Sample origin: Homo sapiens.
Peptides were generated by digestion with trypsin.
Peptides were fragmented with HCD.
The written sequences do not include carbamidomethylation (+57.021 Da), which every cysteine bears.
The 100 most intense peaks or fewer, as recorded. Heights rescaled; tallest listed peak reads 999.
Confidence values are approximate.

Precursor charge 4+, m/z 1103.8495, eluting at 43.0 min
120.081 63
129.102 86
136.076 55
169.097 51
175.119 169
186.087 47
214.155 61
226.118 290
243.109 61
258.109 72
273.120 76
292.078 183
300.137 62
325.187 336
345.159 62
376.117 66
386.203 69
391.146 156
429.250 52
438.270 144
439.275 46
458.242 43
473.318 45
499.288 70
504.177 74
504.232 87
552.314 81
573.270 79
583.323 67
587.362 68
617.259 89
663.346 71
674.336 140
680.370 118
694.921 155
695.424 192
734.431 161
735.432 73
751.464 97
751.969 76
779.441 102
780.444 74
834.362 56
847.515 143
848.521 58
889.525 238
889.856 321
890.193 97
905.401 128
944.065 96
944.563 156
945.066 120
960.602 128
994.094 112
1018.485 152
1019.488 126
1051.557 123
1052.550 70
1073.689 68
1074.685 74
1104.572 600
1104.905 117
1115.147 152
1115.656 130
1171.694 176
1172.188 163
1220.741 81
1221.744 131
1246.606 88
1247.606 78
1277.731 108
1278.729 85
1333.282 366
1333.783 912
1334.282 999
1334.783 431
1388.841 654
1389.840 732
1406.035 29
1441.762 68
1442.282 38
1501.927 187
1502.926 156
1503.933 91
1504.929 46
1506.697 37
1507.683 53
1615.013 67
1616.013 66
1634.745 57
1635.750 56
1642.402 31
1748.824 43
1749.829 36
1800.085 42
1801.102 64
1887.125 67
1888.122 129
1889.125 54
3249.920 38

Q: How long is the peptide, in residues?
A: 39 residues in total.

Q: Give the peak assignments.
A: y1 +R = 175.119, y4 +GLK = 473.318, y5 +N = 587.362, y6 +F = 734.431, y7 +L = 847.515, y8 +L = 960.602, y9 +I = 1073.689, y10 +F = 1220.741, y12 +PA = 1388.841, y12(2+) = 694.921, y13 +L = 1501.927, y13(2+) = 751.464, y14 +I = 1615.013, y16 +GQ = 1800.085, y17 +S = 1887.125, y17(2+) = 944.065, y24(2+) = 1333.282, y25(2+) +I = 1389.840, b2 +MC = 292.078, b3 +V = 391.146, b4 +L = 504.232, b6 +GL = 674.336, b7 +C = 834.362, b8 +A = 905.401, b9 +L = 1018.485, b11 +ID = 1246.606, b13 +ME = 1506.697, b14 +Q = 1634.745, PA internal = 169.097, GQ internal = 186.087, PQ internal = 226.118, NQ internal = 243.109, EQ internal = 258.109, SGQ internal = 273.120, PQV internal = 325.187, LCA internal = 345.159, DME internal = 376.117, SGQI internal = 386.203, LPAF internal = 429.250, IPQV internal = 438.270, LCAL internal = 458.242, DMEQ internal = 504.177, PQVLN internal = 552.314, PQVLNQ internal = 680.370, immonium F = 120.081, IPQV internal isotope = 439.275, y12(2+) isotope = 695.424, y6 isotope = 735.432, y13(2+) isotope = 751.969, y7 isotope = 848.521, y17(2+) isotope = 944.563, y17(2+) 2nd isotope = 945.066, b9 isotope = 1019.488, y9 isotope = 1074.685, b11 isotope = 1247.606, y24(2+) isotope = 1333.783, y24(2+) 2nd isotope = 1334.282, y24(2+) 3rd isotope = 1334.783, y13 isotope = 1502.926, y13 2nd isotope = 1503.933, y13 3rd isotope = 1504.929, y14 isotope = 1616.013, b14 isotope = 1635.750, y16 isotope = 1801.102, y17 isotope = 1888.122, y17 2nd isotope = 1889.125

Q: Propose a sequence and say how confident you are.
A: MCVLGLCALIDMEQIPQVLNQVSGQILPAFILLFNGLKR
Est. probability: 0.99

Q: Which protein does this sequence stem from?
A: Importin-7 (IPO7, O95373), residues 836 to 874.

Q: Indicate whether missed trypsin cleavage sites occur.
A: 1, located after K38.

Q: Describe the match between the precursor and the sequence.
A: The calculated m/z comes out at 1103.8487, for an error of +0.7 ppm.

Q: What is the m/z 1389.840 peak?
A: m/z 1389.840: y25(2+), the last 25 residues (IPQVLNQVSGQILPAFILLFNGLKR), charge 2+.